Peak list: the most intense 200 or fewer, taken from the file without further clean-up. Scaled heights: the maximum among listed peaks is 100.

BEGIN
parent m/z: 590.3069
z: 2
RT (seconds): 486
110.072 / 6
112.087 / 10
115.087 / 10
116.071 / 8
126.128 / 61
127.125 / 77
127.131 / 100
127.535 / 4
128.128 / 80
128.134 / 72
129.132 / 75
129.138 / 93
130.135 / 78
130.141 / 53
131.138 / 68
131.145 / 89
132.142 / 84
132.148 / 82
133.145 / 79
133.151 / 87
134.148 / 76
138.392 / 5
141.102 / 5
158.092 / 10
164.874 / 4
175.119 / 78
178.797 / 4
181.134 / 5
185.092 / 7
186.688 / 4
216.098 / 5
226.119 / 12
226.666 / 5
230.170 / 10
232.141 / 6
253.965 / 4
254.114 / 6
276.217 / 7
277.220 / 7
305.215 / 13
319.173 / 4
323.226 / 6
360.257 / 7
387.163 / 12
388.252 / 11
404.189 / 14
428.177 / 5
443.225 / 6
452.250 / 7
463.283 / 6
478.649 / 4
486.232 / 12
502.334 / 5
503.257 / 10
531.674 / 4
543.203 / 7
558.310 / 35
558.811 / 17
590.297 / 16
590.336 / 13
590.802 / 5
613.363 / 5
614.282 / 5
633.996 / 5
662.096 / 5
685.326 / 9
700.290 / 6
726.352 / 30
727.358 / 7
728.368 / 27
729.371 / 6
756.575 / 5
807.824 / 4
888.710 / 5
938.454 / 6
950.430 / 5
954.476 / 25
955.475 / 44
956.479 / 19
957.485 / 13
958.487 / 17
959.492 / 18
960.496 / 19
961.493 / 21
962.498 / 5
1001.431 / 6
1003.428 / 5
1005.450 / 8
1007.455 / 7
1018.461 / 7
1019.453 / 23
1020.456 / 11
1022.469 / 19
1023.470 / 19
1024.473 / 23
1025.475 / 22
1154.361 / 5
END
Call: [TMTpro]-M[Oxidation]PQPSSGR
How sure: 0.98
Chemical formula: C42[13C]7H83N13[15N]2O16S
Calculated monoisotopic mass: 1178.6038 Da
Intensity explained: 69%
Bonds covered: 5 of 7
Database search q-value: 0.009
Observed mass: 1178.599 Da
Order not shown by the fragments: P2-Q3, P4-S5
Identified fragments:
Imm-R-NH3: 112.087
reporter ion: 126.128
reporter ion: 127.125
reporter ion: 127.131
reporter ion: 128.128
reporter ion: 128.134
reporter ion: 129.132
reporter ion: 129.138
reporter ion: 130.135
reporter ion: 130.141
reporter ion: 131.138
reporter ion: 131.145
reporter ion: 132.142
reporter ion: 132.148
reporter ion: 133.145
reporter ion: 133.151
reporter ion: 134.148
y1-NH3: 158.092
y1: 175.119
y2: 232.141
cleaved tag: 305.215
y3: 319.173
b1: 452.250
y5-NH3: 486.232
y5: 503.257
p-CH4SO^2+: 558.310
p-CH4SO^2+ isotope: 558.811
b3-CH4SO: 613.363
y6-NH3: 614.282
y7: 728.368
y7 isotope: 729.371

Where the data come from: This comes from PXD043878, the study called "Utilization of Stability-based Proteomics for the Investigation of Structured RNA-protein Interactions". This one is from Homo sapiens. Recorded for this sample: strain: LNCaP; material: nuclear lysate. The proteins were cleaved with trypsin. The fragmentation method was HCD, and the measurements were made on Orbitrap Exploris 480.